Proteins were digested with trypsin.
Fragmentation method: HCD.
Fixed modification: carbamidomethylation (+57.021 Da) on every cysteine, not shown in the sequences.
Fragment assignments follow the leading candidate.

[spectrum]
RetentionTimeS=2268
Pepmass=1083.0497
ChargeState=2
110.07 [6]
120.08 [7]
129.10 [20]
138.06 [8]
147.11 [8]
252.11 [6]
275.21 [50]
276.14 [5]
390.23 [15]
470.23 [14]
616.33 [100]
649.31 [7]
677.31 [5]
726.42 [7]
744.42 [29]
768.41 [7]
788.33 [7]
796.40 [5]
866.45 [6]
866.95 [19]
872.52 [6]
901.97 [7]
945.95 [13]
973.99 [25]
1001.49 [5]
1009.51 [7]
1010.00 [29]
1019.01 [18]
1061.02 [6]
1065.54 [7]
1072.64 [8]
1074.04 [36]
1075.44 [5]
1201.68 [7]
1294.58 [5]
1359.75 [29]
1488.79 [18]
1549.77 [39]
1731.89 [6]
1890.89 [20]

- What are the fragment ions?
  147.11 y1+ +K, 275.21 y2+ +K, 390.23 y3+ +D, 616.33 y5+ +PE, 744.42 y6+ +K, 872.52 y7+ +K, 1072.64 y9+ +SL, 1201.68 y10+ +E, 1359.75 y12+ +GT, 1488.79 y13+ +E, 1731.89 y15+ +GW, 866.45 y15++, 901.97 y16++ +A, 973.99 y18++ +GS, 1009.51 y19++ +A, 276.14 b3+ +FAG, 677.31 b7+, 1549.77 b15+, 1890.89 b18+ +PED, 945.95 b18++, 1010.00 b19++ +K, 129.10 y1-H2O+, 726.42 y6-H2O+, 788.33 b8-H2O+, 1075.44 b11-H2O+, 1001.49 b19-NH3++, 649.31 a7+, 1074.04 prec-H2O++, 470.23 int KPED, 120.08 imm. F

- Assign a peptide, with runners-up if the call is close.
  #1 FAGSAGWEGTESLKKPEDKK | 99%